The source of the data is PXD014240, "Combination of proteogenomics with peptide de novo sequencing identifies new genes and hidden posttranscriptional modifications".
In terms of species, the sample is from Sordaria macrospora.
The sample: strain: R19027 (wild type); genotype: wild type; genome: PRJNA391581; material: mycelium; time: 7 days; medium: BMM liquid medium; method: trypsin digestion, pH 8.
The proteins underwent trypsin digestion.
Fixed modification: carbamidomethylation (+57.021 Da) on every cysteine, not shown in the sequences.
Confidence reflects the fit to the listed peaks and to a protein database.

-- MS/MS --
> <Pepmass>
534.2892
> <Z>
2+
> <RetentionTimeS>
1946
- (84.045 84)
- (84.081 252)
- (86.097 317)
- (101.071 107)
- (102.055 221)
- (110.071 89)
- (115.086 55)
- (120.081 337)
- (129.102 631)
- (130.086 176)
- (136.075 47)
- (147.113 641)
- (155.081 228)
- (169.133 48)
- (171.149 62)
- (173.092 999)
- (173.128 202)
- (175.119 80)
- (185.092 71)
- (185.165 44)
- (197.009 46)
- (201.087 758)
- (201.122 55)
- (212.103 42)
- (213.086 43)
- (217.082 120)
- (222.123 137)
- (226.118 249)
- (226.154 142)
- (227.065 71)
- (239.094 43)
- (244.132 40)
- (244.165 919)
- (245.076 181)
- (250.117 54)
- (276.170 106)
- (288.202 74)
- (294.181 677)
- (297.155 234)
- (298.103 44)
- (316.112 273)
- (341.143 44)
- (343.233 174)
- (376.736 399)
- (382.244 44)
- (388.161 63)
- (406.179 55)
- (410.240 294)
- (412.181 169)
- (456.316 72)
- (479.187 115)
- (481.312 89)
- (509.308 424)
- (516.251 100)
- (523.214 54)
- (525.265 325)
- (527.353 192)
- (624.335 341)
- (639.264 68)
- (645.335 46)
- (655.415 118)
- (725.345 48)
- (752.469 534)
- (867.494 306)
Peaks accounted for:
173.092  a2+
244.165  y2+
201.087  b2+
147.113  y1+
129.102  y1-H2O+
752.469  y7+
509.308  int. PQALV
376.736  y7++
86.097  immonium L/I
867.494  y8+
410.240  int. PQAL
316.112  b3+
84.081  immonium K-NH3
226.118  int. PQ
297.155  int. PQA
102.055  immonium E
527.353  y5+
245.076  int. ED
130.086  y1-NH3+
343.233  y3+
412.181  int. DPQA
226.154  y2-H2O+
217.082  int. ED-CO
655.415  y6+
101.071  immonium Q
84.045  immonium E-H2O
456.316  y4+
227.065  int. ED-H2O
185.092  int. DP-CO
523.214  b5-H2O+
725.345  b7+
341.143  int. DPQ
298.103  b3-H2O+
213.086  int. DP
Shortlist:
1) AEDPQALVPK, firm, 99%
Modified residues: none | Mass error: -1.9 ppm | Matched intensity: 72% | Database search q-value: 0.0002